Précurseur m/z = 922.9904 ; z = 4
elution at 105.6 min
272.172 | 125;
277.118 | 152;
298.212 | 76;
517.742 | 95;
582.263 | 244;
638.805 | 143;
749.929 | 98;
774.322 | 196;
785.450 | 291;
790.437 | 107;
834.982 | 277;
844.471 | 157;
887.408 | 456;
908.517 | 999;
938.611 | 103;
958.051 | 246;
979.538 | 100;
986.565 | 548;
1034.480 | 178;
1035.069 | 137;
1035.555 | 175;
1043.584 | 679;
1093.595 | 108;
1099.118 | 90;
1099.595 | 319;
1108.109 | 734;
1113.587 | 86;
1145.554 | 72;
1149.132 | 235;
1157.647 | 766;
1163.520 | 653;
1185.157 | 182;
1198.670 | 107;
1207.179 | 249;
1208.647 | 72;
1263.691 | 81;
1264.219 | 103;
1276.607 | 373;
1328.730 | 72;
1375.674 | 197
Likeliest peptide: GHSVFMDIFELVVENGVFVANPLQERTILMRK (confidence 0.90)
Modifications: none; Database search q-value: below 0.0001; Measured neutral mass: 3687.932 Da
Ion assignments:
749.929 → y_12++
785.450 → y_13++
834.982 → y_14++
908.517 → y_15++
958.051 → y_16++
986.565 → y_17++
1043.584 → y_18++
1108.109 → y_19++
1157.647 → y_20++
1207.179 → y_21++
774.322 → b_7
887.408 → b_8
1034.480 → b_9
517.742 → b_9++
1163.520 → b_10
582.263 → b_10++
1276.607 → b_11
638.805 → b_11++
1375.674 → b_12
1035.069 → y_18-NH3++
1099.595 → y_19-NH3++
1149.132 → y_20-NH3++
1198.670 → y_21-NH3++
277.118 → internal FE

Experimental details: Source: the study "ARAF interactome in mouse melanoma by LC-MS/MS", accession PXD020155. Taxon: Mus musculus. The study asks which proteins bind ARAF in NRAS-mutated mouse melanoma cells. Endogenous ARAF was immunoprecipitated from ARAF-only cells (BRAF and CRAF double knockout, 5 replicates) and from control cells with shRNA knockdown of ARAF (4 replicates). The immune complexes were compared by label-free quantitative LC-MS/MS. Sample details: strain: NRAS-mutated mouse melanoma cells; material: cultured melanoma cells; medium: HAM F-12 with 10% fetal bovine serum; extract: anti-ARAF immunoprecipitation, on-bead tryptic digest. Digestion enzyme: trypsin. Precursors were fragmented using HCD; instrument: Q Exactive HF-X.